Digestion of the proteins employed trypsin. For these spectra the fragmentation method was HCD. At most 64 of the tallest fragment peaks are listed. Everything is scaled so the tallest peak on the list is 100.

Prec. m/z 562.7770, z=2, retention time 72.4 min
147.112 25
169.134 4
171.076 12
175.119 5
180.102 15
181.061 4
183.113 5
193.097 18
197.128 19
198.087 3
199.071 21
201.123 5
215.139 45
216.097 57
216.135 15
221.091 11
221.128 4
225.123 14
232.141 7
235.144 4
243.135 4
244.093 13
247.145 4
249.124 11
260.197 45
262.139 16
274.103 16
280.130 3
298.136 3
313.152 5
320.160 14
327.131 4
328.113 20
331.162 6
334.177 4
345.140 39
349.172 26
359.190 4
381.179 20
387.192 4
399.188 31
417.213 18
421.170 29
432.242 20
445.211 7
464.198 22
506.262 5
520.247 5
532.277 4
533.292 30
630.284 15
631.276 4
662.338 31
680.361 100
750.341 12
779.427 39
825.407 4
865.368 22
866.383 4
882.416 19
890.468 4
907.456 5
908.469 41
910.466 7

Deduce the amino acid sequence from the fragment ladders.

Converting the precursor at m/z 562.7770 (2+) to neutral mass gives 1123.539 Da.

y series, C-terminal end first, starting from the mass of water plus a proton (19.018):
y2 262.139: +243.121 = possibly D + K, or R + S (order not shown)
y3 349.172: +87.033 = S
y4 464.198: +115.026 = D
y6 662.338: +198.140 = a mass that would fit V + V
y7 825.407: +163.069 = Y
y8 882.416: +57.009 = G
End of the y ladder to MH+: 242.13 = possibly E + L/I, or K + N (order not shown)

The steps fix (242.13 Da)GY(198.140 Da)DS(243.121 Da), where a mass stands for residues that they leave open.

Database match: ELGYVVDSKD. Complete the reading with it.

The gap of 242.13 is EL, calculated 242.127.
The gap of 198.140 is VV, calculated 198.137.
The gap of 243.121 is KD, calculated 243.122.
Total: 1123.540 Da calculated, 1123.539 Da from the precursor.

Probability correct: 0.99
Identified fragments:
a2+: 215.139
b2-H2O+: 225.123
b2+: 243.135
y2+: 262.139
y3-H2O+: 331.162
y3+: 349.172
b4-H2O+: 445.211
y4+: 464.198
y6+: 662.338
y7+: 825.407
y8+: 882.416